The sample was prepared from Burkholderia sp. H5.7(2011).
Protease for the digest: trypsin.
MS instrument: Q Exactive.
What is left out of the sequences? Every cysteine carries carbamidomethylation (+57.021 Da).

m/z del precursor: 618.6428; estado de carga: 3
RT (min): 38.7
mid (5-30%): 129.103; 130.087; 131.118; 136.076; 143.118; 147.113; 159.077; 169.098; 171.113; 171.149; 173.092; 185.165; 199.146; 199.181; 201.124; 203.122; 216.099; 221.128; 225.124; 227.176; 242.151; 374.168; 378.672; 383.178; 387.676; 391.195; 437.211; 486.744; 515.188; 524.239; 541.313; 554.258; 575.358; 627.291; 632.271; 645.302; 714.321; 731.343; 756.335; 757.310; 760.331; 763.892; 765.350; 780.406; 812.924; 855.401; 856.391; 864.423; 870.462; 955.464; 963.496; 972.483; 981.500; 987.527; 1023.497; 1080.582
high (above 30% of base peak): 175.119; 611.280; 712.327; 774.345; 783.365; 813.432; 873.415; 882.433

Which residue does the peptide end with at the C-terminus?
Arginine, symbol R.

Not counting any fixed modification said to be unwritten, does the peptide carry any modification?
No, none to report.

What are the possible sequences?
IQGMNTEVVVATGYTDR
ID confidence: very high

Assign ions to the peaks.
- Y immonium, 136.076
- int. VA-CO, 143.118
- int. TG, 159.077
- int. VA, 171.113
- int. VV-CO, 171.149
- int. AT, 173.092
- y1+, 175.119
- int. VV, 199.146
- int. NT, 216.099
- b2-NH3+, 225.124
- b2+, 242.151
- y3-NH3+, 374.168
- y7-H2O++, 383.178
- y3+, 391.195
- y4+, 554.258
- y5+, 611.280
- b6-H2O+, 627.291
- b6+, 645.302
- y6+, 712.327
- b7-H2O+, 756.335
- y7-H2O+, 765.350
- b7+, 774.345
- y7+, 783.365
- b8-H2O+, 855.401
- b8-NH3+, 856.391
- y8-H2O+, 864.423
- b8+, 873.415
- y8+, 882.433
- b9-NH3+, 955.464
- y9-H2O+, 963.496
- b9+, 972.483
- y9+, 981.500

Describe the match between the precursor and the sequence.
theoretical_mz=618.6402; error=+4.1 ppm.

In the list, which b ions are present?
b2, b6, b7, b8 and b9.

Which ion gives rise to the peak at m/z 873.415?
It is b8+ at m/z 873.415: the first 8 residues (IQGMNTEV), charge 1+.

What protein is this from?
OmpA family protein (C5615_20745, A0A095E0M1, Burkholderia cepacia), residues 123 to 139; the same sequence is also encoded elsewhere (other genes: 4).